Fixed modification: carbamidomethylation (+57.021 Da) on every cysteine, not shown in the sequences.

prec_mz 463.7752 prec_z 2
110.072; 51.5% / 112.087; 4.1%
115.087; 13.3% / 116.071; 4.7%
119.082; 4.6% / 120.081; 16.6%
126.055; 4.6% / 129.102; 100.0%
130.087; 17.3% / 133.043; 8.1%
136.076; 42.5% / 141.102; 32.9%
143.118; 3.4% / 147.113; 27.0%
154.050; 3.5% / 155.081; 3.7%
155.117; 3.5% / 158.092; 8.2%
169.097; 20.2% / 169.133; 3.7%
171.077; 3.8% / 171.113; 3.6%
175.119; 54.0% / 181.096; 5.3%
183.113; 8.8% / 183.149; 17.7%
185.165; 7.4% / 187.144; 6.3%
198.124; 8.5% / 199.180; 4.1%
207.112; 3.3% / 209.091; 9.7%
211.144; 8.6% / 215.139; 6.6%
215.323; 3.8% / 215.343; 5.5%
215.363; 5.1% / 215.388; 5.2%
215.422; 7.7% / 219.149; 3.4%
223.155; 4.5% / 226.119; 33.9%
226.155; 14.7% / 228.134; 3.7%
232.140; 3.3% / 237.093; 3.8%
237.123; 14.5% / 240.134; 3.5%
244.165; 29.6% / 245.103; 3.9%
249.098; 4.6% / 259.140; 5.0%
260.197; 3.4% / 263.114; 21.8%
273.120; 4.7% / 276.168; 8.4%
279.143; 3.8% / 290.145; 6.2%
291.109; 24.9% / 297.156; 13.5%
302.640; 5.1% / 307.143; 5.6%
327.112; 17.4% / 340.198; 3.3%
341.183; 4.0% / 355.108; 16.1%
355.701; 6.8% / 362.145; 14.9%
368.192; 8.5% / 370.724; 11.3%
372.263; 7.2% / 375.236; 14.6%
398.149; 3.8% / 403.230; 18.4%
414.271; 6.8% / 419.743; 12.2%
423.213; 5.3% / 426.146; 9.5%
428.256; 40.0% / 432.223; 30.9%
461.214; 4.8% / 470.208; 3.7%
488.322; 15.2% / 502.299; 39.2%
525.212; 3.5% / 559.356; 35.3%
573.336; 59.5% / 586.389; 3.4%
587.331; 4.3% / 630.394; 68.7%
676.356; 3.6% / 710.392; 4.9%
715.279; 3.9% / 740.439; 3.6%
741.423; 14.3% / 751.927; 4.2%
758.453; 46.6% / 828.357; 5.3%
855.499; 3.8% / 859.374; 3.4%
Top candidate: APQAALVTR (99%)
Modifications: none
Chemical formula: C40H71N13O12
Explained intensity: 32%
Backbone bonds with an ion: 8 of 8
From protein: Carboxypeptidase (LOC100843718, I1ITB7)
Taxon: Brachypodium distachyon
Ions assigned:
  112.087 imm(R-NH3)
  141.102 a2
  158.092 y1-NH3
  169.097 b2
  175.119 y1
  259.140 y2-NH3
  276.168 y2
  279.143 b3-H2O
  297.156 b3
  340.198 a4
  368.192 b4
  370.724 y7-H2O(2+)
  375.236 y3
  419.743 y8-NH3(2+)
  428.256 y8(2+)
  488.322 y4
  559.356 y5
  630.394 y6
  740.439 y7-H2O
  741.423 y7-NH3
  758.453 y7
  855.499 y8

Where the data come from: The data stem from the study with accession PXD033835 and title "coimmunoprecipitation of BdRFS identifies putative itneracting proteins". The sample was sourced from Brachypodium distachyon. Sample details: material: leaf; health: healthy; extract: co-immunoprecipitation eluate, in-gel trypsin digest. Enzymatic digestion was performed using trypsin. Which instrument and fragmentation? Q Exactive HF and HCD.